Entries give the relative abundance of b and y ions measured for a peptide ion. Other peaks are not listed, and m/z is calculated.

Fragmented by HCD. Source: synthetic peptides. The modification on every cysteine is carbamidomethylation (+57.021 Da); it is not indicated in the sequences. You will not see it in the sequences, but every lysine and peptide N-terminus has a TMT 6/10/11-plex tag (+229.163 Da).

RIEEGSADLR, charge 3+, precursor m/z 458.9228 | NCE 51
(175.12 98) y1
(193.64 18) b1²⁺
(288.20 100) y2
(314.70 9) b3²⁺
(379.22 5) b4²⁺
(386.27 7) b1
(403.23 4) y3
(407.73 6) b5²⁺
(451.25 5) b6²⁺
(474.27 3) y4
(499.36 2) b2
(544.28 1) b8²⁺
(561.30 1) y5
(618.32 3) y6
(628.40 2) b3
(747.36 2) y7
(757.44 3) b4
(814.46 2) b5
(901.49 2) b6

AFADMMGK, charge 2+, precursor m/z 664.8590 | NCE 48
(301.21 91) b1
(376.28 16) y1
(433.30 30) y2
(448.28 41) b2
(519.31 16) b3
(564.34 14) y3
(634.34 100) b4
(695.38 13) y4
(765.38 15) b5
(810.41 4) y5
(881.44 3) y6
(896.42 2) b6
(1028.51 4) y7

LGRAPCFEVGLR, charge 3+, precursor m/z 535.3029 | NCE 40
(175.12 100) y1
(278.69 48) b3²⁺
(288.20 7) y2
(343.25 27) b1
(345.22 20) y3
(400.28 13) b2
(442.75 16) b6²⁺
(444.29 45) y4
(489.25 6) y8²⁺
(516.29 11) b7²⁺
(573.34 23) y5
(580.81 75) b8²⁺
(627.41 5) b4
(630.34 22) b9²⁺
(631.33 17) y11²⁺
(658.85 43) b10²⁺
(715.39 13) b11²⁺
(720.40 41) y6
(880.43 30) y7
(977.49 62) y8
(1048.52 19) y9
(1160.61 12) b8
(1316.70 5) b10

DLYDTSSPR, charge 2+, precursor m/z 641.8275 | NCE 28
(175.12 6) y1
(272.17 7) y2
(345.20 18) b1
(359.20 2) y3
(446.24 2) y4
(458.28 7) b2
(547.28 100) y5
(621.34 8) b3
(662.31 5) y6
(736.37 83) b4
(825.37 5) y7
(938.46 8) y8
(1011.48 10) b7

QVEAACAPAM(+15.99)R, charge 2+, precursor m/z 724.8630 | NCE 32
(175.12 47) y1
(358.23 98) b1
(457.30 60) b2
(490.24 17) y4
(561.28 7) y5
(586.34 67) b3
(657.38 36) b4
(721.31 9) y6
(728.41 30) b5
(792.35 12) y7
(863.39 22) y8
(888.44 43) b6
(959.48 100) b7
(992.43 24) y9
(1091.50 29) y10
(1127.57 17) b9
(1274.61 9) b10

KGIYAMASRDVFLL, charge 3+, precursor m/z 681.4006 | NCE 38
(132.10 21) y1
(245.19 27) y2
(294.22 24) b1²⁺
(322.73 45) b2²⁺
(379.27 100) b3²⁺
(460.80 65) b4²⁺
(496.32 73) b5²⁺
(561.84 50) b6²⁺
(587.43 8) b1
(597.36 45) b7²⁺
(606.35 21) y5
(640.88 21) b8²⁺
(776.44 47) b10²⁺
(825.97 26) b11²⁺
(849.48 15) y7
(899.51 42) b12²⁺
(920.52 24) y8
(1051.56 21) y9
(1122.60 26) y10
(1285.66 23) y11
(1455.77 10) y13

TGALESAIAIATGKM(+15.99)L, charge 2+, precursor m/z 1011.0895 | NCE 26
(331.22 29) b1
(388.24 19) b2
(459.28 48) b3
(572.36 53) b4
(636.40 13) y3
(693.42 44) y4
(701.40 90) b5
(788.44 26) b6
(794.46 50) y5
(859.47 71) b7
(865.50 91) y6
(872.02 36) b14²⁺
(945.54 16) b15²⁺
(972.56 100) b8
(978.59 50) y7
(1043.59 57) b9
(1049.62 62) y8
(1156.68 58) b10
(1162.71 15) y9
(1227.71 18) b11
(1320.78 13) y11
(1328.76 15) b12

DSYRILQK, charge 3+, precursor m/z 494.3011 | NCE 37
(252.67 5) y2²⁺
(309.21 6) y3²⁺
(345.20 54) b1
(376.20 72) b4²⁺
(376.28 96) y1
(432.23 45) b2
(432.74 8) b5²⁺
(443.81 6) y5²⁺
(489.28 16) b6²⁺
(504.33 100) y2
(525.34 9) y6²⁺
(553.31 14) b7²⁺
(568.85 82) y7²⁺
(595.29 24) b3
(617.42 48) y3
(730.50 20) y4
(751.39 1) b4
(977.56 2) b6
(1105.62 1) b7

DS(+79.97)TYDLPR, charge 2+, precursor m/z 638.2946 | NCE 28
(175.12 20) y1
(272.17 23) y2
(345.20 23) b1
(385.26 100) y3
(500.28 5) y4
(512.20 8) b2
(663.35 3) y5
(764.39 14) y6
(891.33 29) b5
(931.39 3) y7
(1004.42 7) b6